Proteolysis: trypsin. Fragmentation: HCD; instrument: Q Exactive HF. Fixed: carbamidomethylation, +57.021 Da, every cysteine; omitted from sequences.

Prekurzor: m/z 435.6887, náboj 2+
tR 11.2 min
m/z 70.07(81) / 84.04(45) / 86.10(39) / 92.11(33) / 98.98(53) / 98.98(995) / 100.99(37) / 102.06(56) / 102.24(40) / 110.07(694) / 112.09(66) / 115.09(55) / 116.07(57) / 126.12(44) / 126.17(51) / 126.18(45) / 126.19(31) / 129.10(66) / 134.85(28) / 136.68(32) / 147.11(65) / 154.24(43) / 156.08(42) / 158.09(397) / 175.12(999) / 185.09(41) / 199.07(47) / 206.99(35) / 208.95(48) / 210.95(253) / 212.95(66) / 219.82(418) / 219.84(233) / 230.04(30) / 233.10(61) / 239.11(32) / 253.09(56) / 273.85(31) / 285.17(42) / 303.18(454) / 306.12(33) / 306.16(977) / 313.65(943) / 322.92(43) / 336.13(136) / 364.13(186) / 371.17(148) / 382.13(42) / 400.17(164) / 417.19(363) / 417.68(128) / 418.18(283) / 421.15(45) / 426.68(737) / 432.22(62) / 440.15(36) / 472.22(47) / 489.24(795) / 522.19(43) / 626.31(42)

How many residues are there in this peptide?
Its length is 7 residues.

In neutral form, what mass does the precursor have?
M = (m/z − 1.00728) × 2 = 869.363 Da.

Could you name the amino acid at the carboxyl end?
Arginine, written R.

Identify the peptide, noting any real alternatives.
EDHGEQR
P(correct): 0.99

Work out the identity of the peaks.
y1 = 175.12, y2 = 303.18, y3 = 432.22, y4 = 489.24, y5^2 = 313.65, y6^2 = 371.17, b3 = 382.13, y1-17 = 158.09, y2-18 = 285.17, b3-18 = 364.13, b4-18 = 421.15, a1 = 102.06, prec-18^2 = 426.68, internal-DH = 253.09, immonium E-18 = 84.04, immonium H = 110.07, immonium R-17 = 112.09

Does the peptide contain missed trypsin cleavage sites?
No.

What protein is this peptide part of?
FI21236p1 (rump, Q9VHC7), residues 132 to 138.

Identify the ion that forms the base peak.
That peak, m/z 175.12, is y1: the last residue (R), charge 1+.

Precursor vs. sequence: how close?
The theoretical m/z is 435.6887, which gives an error of +0.1 ppm.